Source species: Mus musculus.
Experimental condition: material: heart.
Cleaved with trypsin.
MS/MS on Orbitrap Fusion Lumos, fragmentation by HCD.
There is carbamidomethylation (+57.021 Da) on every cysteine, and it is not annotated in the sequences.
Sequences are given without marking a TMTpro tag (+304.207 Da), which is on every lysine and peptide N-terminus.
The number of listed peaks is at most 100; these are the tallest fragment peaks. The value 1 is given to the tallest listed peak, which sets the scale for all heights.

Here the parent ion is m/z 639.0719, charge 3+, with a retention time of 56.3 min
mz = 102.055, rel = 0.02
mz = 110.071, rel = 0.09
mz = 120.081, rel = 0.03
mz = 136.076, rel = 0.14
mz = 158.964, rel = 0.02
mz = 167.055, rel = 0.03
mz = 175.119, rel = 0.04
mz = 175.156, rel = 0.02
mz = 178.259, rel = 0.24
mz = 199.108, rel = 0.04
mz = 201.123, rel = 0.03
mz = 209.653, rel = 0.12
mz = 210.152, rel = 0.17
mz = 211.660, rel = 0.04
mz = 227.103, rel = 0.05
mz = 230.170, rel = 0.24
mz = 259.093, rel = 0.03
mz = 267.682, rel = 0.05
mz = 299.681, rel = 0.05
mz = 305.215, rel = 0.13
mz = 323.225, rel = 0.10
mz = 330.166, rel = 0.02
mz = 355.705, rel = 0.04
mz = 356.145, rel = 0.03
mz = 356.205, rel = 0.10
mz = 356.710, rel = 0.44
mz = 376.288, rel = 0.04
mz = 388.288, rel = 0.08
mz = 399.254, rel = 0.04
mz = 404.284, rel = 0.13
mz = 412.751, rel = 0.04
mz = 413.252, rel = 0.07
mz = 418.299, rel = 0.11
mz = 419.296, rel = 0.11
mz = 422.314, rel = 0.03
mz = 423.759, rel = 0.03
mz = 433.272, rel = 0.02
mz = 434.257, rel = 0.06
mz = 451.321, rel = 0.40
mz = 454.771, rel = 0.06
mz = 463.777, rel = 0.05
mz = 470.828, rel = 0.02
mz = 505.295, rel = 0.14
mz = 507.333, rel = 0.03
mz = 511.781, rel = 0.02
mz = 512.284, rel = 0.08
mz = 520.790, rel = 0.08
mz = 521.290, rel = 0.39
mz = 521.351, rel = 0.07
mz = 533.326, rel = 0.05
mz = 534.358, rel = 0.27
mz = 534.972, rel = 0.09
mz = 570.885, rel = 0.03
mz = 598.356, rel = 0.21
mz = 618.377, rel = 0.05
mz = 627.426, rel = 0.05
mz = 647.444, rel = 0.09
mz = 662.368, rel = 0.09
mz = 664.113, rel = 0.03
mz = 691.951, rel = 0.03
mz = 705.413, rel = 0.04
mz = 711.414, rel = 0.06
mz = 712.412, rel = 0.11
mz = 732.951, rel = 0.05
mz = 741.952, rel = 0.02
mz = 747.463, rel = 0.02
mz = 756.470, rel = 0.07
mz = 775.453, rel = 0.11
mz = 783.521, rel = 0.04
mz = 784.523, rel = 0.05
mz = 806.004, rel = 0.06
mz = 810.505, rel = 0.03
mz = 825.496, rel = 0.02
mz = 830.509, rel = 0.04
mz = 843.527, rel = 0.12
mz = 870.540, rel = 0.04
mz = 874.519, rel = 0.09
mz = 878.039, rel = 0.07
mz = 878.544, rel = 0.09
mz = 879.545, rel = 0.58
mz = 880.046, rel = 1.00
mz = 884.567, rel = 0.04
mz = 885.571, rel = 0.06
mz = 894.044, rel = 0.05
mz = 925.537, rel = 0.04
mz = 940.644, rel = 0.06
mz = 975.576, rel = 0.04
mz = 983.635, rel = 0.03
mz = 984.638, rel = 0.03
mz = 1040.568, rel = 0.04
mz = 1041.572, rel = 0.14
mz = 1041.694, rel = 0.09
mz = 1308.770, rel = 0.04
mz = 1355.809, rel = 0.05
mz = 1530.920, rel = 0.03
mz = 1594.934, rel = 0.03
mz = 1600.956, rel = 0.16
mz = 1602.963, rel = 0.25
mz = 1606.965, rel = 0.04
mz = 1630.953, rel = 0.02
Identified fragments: y1 = 451.321, y3 = 940.644, y3^2 = 470.828, y4 = 1041.694, y4^2 = 521.351, y5^2 = 570.885, y6^2 = 627.426, y7^2 = 691.951, y8^2 = 756.470, b1 = 404.284, b2 = 533.326, b3 = 662.368, b4 = 775.453, b5 = 874.519, b6 = 975.576, b8^2 = 732.951, y8-H2O^2 = 747.463, a1 = 376.288, immonium E = 102.055, whole tag = 305.215
Proposed peptide: VEELVTGKK 99%
Modified residues: only the fixed ones
Calculated mass: 1914.1971 Da
Precursor mass error: -1.7 ppm
Matched intensity: 17%
Cleavages seen: 7 of 8
Source protein: Ankyrin repeat domain-containing protein 1 (Ankrd1, Q9CR42)
Position in protein: 6-14
Order not shown by the fragments: G7-K8